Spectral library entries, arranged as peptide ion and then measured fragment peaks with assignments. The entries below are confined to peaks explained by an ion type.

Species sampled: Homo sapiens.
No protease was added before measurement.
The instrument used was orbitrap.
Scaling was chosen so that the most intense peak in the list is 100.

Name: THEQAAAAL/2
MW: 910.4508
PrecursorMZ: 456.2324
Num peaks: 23
74.061 5 a1+
84.045 6 immonium E-H2O
86.097 100 immonium L/I
101.071 4 immonium Q
102.055 8 immonium E
110.072 11 immonium H
115.087 8 AA-CO internal
132.102 88 y1+
143.081 10 AA internal
203.139 44 y2+
239.114 10 b2+
267.109 5 HE internal
355.167 6 b7++
368.156 9 b3+
496.215 6 b4+
567.252 20 b5+
610.290 8 a6+
620.281 4 b6-H2O+
638.289 62 b6+
681.333 7 a7+
691.313 6 b7-H2O+
709.327 55 b7+
780.362 10 b8+
Match probability: 0.99

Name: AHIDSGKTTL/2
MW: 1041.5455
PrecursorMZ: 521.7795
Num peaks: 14
110.072 16 immonium H
132.102 9 y1+
181.109 11 a2+
209.103 100 b2+
233.150 10 y2+
322.187 27 b3+
606.346 14 y6+
703.361 12 y7-H2O+
709.360 11 b7+
721.371 30 y7+
834.457 66 y8+
893.449 14 b9-H2O+
971.515 28 y9+
1042.555 81 precursor+
Match probability: 0.99

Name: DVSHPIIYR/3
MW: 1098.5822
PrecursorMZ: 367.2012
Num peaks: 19
158.093 2 y1-NH3+
175.120 9 y1+
183.150 9 PI-CO internal
187.108 41 a2+
197.104 12 SH-CO internal
211.145 9 PI internal
215.104 2 b2+
225.099 36 SH internal
249.161 2 IY-CO internal
277.156 1 IY internal
321.157 5 y2-NH3+
324.229 4 PII internal
338.183 9 y2+
434.242 3 y3-NH3+
451.268 12 y3+
564.352 9 y4+
644.378 3 y5-NH3+
661.405 100 y5+
798.464 2 y6+
Match probability: 0.99

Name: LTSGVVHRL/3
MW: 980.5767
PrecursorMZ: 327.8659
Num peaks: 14
187.145 11 a2+
213.136 7 y3++
228.099 13 TSG-H2O internal
244.130 7 SGV internal
246.109 6 TSG internal
288.204 10 y2+
384.230 7 y7++
408.237 7 y3-NH3+
425.263 49 y3+
507.306 5 y4-NH3+
524.332 100 y4+
623.402 17 y5+
680.423 66 y6+
767.454 22 y7+
Match probability: 0.99

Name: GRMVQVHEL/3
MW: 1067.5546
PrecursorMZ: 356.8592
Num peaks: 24
84.045 45 immonium E-H2O
86.097 89 immonium L/I
101.071 19 immonium Q
104.053 54 immonium M
110.071 33 immonium H
132.102 14 y1+
197.103 20 b2-NH3+
214.130 100 b2+
237.134 29 VH internal
267.109 16 HE internal
317.176 29 a3+
345.170 93 b3+
348.166 31 VHE-H2O internal
366.177 13 VHE internal
398.204 39 y3+
416.243 15 a4+
444.240 36 b4+
469.236 4 b8++
497.272 23 y4+
572.301 7 b5+
607.319 8 y5-H2O+
608.303 55 y5-NH3+
625.328 7 y5+
671.358 5 b6+
Match probability: 0.99